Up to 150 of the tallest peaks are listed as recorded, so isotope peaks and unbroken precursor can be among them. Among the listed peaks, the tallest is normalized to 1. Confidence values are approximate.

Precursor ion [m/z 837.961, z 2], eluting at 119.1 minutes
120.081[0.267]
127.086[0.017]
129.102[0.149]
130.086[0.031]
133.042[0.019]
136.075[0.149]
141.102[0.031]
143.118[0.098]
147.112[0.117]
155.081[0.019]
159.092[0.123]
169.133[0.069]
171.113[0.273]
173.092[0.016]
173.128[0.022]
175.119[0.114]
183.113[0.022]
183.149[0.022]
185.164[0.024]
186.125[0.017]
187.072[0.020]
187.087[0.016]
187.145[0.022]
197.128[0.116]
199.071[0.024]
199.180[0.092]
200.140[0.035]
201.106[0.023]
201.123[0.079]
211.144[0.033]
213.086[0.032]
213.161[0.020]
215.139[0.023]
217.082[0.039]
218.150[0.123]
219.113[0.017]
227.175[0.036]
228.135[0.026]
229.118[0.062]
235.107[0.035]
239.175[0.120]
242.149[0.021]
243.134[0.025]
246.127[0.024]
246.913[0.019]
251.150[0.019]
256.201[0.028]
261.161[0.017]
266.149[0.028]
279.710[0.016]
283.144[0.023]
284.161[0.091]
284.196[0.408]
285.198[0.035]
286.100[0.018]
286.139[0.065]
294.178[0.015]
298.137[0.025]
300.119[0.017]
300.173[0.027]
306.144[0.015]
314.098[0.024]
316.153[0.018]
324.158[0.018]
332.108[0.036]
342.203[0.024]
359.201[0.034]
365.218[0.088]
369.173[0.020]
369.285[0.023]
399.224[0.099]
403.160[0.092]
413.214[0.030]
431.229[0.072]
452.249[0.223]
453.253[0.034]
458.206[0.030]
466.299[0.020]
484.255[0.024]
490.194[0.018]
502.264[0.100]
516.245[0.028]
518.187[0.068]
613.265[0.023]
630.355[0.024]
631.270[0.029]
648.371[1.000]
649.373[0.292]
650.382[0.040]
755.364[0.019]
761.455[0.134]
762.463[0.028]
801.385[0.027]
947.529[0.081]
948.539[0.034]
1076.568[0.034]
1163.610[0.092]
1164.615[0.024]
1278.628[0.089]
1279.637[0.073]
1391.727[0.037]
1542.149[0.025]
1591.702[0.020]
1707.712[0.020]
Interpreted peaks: y1 +K (147.112); y2 +A (218.150); y3 +F (365.218); y4 +S (452.249); y6 +PV (648.371); y7 +I (761.455); y8 +W (947.529); y9 +E (1076.568); y10 +S (1163.610); y11 +D (1278.628); y12 +L (1391.727); b2 +IG (171.113); b3 +L (284.196); y1-18 (129.102); y1-17 (130.086); y2-18 (200.140); y2-17 (201.123); y6-18 (630.355); a2 (143.118); a3 (256.201); int. PV-28 (169.133); int. IP-28 (183.149); int. PV (197.128); int. SE-18 (199.071); int. LL-28 (199.180); int. IP (211.144); int. SE (217.082); int. FA (219.113); int. LL (227.175); int. LD (229.118); int. SF (235.107); int. PVS-18 (266.149); int. PVS (284.161); int. LDS-18 (298.137); int. WI (300.173); int. SFA (306.144); int. DSE-18 (314.098); int. LDS (316.153); int. DSE (332.108); int. LLD (342.203); int. GLLD (399.224); int. SEW (403.160); int. PVSF (431.229); int. PVSFA (502.264); int. SEWI (516.245); int. DSEW (518.187); imm(F) (120.081); imm(W) (159.092); b3 iso1 (285.198); y4 iso1 (453.253); y6 iso1 (649.373); y6 iso2 (650.382); y7 iso1 (762.463); y8 iso1 (948.539); y10 iso1 (1164.615); y11 iso1 (1279.637)
Proposed peptide: IGLLDSEWIPVSFAK (almost certain, 99%)
Modified residues: none
Formula: C80H123N17O22
Theoretical neutral mass: 1673.9029 Da
Protein: Amphoterin-induced protein 2 (AMIGO2, Q86SJ2)
Location: 80-94

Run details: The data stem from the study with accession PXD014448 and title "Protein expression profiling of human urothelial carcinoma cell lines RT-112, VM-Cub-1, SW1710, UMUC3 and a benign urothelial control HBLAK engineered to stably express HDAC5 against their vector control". Organism(s): Homo sapiens. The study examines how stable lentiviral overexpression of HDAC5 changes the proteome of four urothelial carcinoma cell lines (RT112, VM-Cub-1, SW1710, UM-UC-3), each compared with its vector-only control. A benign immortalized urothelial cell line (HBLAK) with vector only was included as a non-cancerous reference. Experimental condition: strain: VM-CUB-1; material: cultured cells; genotype: HDAC5 overexpression (lentiviral); health: urothelial carcinoma; medium: DMEM GlutaMAX with 10% fetal calf serum. enzyme=trypsin. Spectra were recorded on Q Exactive using HCD fragmentation.